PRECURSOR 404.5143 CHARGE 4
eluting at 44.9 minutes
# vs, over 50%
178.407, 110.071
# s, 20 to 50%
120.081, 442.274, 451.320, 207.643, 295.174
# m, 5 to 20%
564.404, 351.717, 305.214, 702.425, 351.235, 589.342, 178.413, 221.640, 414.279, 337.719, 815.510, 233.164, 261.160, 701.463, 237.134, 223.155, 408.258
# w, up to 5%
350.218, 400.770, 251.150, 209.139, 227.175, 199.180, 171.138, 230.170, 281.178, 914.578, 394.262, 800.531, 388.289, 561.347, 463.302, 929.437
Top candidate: (+304.21)-HFLIVHLK(+304.21) [confident]
Chemical formula: C66[13C]14H129N15[15N]4O15 | Calculated mass: 1614.0267 Da | Intensity explained: 70% | Backbone bonds with an ion: 7 of 7 | Source protein: Rho GTPase-activating protein 29 (ARHGAP29, Q52LW3) | Protein positions: 819-826 | Termini: one end was not made by the enzyme
Labelled peaks:
| m/z | ion |
|---|---|
| 451.320 | y_1+ |
| 564.404 | y_2+ |
| 701.463 | y_3+ |
| 351.235 | y_3++ |
| 800.531 | y_4+ |
| 400.770 | y_4++ |
| 442.274 | b_1+ |
| 221.640 | b_1++ |
| 589.342 | b_2+ |
| 295.174 | b_2++ |
| 702.425 | b_3+ |
| 351.717 | b_3++ |
| 815.510 | b_4+ |
| 408.258 | b_4++ |
| 914.578 | b_5+ |
| 414.279 | a_1+ |
| 561.347 | a_2+ |
| 199.180 | internal LI-CO |
| 209.139 | internal VH-CO |
| 223.155 | internal HL-CO |
| 227.175 | internal LI |
| 233.164 | internal FL-CO |
| 237.134 | internal VH |
| 251.150 | internal HL |
| 261.160 | internal FL |
| 350.218 | internal IVH |
| 463.302 | internal LIVH |
| 110.071 | imm. H |
| 120.081 | imm. F |
| 305.214 | cleaved tag |

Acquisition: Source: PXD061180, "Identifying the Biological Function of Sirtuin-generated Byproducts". Sample organism: Homo sapiens. Sample conditions: strain: HCT116; material: cell lysate; extract: soluble fraction after 48-58 °C heat gradient; multiplexed treatments: water control, O-acetyl-ADP-ribose, ADP-ribose, nicotinamide, NAD, AMP (1 mM each). The digesting enzyme was trypsin. Fragmentation was carried out by HCD, with Orbitrap Fusion Lumos as the instrument.